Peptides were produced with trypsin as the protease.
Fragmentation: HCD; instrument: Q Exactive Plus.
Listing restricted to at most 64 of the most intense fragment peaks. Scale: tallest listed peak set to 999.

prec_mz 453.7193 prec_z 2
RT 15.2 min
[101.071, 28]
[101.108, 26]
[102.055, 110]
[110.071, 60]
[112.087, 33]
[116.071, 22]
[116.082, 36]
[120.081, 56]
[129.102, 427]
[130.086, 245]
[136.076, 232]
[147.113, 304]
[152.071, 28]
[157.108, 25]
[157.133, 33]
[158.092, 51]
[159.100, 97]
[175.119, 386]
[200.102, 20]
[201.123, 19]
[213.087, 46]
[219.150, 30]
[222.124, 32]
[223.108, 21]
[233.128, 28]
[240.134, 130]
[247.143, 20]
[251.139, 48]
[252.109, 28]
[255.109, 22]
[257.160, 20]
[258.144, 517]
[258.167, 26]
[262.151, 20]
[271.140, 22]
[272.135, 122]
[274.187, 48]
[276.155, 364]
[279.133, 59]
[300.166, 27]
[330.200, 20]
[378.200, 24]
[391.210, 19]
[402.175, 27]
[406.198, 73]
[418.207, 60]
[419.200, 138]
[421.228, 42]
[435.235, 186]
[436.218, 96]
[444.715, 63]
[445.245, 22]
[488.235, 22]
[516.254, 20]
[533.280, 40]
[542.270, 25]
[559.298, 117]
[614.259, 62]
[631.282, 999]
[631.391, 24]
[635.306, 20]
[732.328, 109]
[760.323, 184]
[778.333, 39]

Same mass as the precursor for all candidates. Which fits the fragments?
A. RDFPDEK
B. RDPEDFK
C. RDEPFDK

A
Matched b and y ion counts: 9 for A, 4 for B and 4 for C.

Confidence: 99%
Fragment matches: 101.108: imm. K; 102.055: imm. E; 112.087: imm. R-NH3; 120.081: imm. F; 129.102: y1-H2O; 130.086: y1-NH3; 147.113: y1; 213.087: int. PD; 255.109: b2-NH3; 258.144: y2-H2O; 272.135: b2; 276.155: y2; 391.210: a3; 402.175: b3-NH3; 419.200: b3; 444.715: p-H2O++; 488.235: y4; 516.254: b4; 614.259: b5-NH3; 631.282: b5; 635.306: y5; 732.328: a6; 760.323: b6